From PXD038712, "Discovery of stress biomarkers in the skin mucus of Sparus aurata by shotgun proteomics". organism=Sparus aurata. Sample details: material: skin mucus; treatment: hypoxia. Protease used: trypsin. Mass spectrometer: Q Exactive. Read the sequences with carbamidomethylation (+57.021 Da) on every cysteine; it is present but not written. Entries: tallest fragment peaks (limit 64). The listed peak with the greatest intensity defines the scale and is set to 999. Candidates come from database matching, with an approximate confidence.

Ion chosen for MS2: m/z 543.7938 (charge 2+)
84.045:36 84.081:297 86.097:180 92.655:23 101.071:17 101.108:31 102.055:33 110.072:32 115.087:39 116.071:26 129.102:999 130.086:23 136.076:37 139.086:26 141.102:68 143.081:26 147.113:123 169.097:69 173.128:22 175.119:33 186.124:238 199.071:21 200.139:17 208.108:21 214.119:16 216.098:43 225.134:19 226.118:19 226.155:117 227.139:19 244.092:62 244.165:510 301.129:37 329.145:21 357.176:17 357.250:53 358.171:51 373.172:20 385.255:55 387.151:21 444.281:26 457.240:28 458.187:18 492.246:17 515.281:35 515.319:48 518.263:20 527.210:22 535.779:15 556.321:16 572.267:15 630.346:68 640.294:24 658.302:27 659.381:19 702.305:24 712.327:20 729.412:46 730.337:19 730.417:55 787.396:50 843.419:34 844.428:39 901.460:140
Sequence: GKGDVDASLPK
ID confidence: near certain, 99%
Mods: none
Chemical formula: C46H79N13O17
Theoretical neutral mass: 1085.5717 Da
Mass error: +1.2 ppm
Bonds covered: 9 of 10
Protein: AHNAK nucleoprotein (AHNAK, A0A671VWS5)
Species: Sparus aurata
Neutral mass: 1085.573 Da
Assignments:
84.081 → immonium K-NH3
86.097 → immonium L/I
101.108 → immonium K
129.102 → y1-H2O
130.086 → y1-NH3
147.113 → y1
169.097 → b2-NH3
186.124 → b2
225.134 → b3-H2O
226.118 → b3-NH3
226.155 → y2-H2O
227.139 → y2-NH3
244.165 → y2
357.250 → y3
358.171 → b4
373.172 → VDAS internal
387.151 → GDVD internal
444.281 → y4
457.240 → b5
515.281 → y10++
515.319 → y5
572.267 → b6
630.346 → y6
712.327 → b8-H2O
729.412 → y7
730.337 → b8
843.419 → b9
901.460 → y9